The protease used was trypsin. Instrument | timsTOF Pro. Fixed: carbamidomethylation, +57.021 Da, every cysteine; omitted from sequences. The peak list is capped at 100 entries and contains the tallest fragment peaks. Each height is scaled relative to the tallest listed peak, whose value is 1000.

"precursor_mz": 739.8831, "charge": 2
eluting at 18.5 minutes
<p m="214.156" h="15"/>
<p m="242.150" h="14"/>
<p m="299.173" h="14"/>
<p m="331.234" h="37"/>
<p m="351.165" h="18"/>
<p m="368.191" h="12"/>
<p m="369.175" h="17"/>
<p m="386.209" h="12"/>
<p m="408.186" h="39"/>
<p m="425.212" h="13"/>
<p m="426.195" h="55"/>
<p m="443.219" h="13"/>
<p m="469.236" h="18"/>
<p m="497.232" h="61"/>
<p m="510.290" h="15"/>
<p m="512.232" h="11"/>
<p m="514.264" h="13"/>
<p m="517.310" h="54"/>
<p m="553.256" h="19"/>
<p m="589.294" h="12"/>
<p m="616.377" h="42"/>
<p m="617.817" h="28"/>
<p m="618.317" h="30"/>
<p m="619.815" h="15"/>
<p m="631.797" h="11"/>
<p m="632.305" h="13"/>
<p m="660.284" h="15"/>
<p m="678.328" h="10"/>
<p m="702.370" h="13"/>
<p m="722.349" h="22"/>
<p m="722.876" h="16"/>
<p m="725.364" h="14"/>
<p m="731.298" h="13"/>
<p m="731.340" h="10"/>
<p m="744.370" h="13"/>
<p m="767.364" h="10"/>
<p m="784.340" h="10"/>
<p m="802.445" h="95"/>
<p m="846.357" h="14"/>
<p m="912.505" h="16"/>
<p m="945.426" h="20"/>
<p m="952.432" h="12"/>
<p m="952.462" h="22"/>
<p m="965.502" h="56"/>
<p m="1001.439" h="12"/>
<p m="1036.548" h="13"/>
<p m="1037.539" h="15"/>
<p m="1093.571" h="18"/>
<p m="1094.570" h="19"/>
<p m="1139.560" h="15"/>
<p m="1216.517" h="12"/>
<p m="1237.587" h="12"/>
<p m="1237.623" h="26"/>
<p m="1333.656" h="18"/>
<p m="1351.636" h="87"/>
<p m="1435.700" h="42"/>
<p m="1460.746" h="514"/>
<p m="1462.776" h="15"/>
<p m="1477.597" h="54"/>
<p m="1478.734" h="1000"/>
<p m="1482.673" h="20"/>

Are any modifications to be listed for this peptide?
Negative.

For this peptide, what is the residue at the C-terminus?
Lysine, K.

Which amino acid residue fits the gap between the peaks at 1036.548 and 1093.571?
The interval measures 57.023 and matches glycine (G), residue mass 57.021.

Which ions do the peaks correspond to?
[(802.445, "y(7)"), (497.232, "b(6)-NH3"), (965.502, "y(8)"), (426.195, "b(5)-NH3"), (517.310, "y(4)"), (616.377, "y(5)"), (331.234, "y(3)"), (1237.623, "y(12)"), (945.426, "b(10)-NH3"), (1094.570, "y(10) iso1"), (1093.571, "y(10)"), (369.175, "b(4)-NH3"), (214.156, "a(2)"), (299.173, "b(3)"), (846.357, "b(9)-NH3"), (242.150, "b(2)"), (443.219, "b(5)"), (1036.548, "y(9)"), (514.264, "b(6)"), (425.212, "b(5)-H2O"), (368.191, "b(4)-H2O"), (386.209, "b(4)")]

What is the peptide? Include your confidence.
{"QIGSGAYGEVWLAK": "99%"}

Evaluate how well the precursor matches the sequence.
Computed m/z 739.8855, giving -3.3 ppm error.

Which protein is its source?
Serine/threonine protein kinase (Amuc_0078, B2ULD4), residues 29 to 42.

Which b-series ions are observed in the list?
b2, b3, b4, b5 and b6.

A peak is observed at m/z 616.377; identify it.
That peak, m/z 616.377, is y(5): the last 5 residues (VWLAK), charge 1+.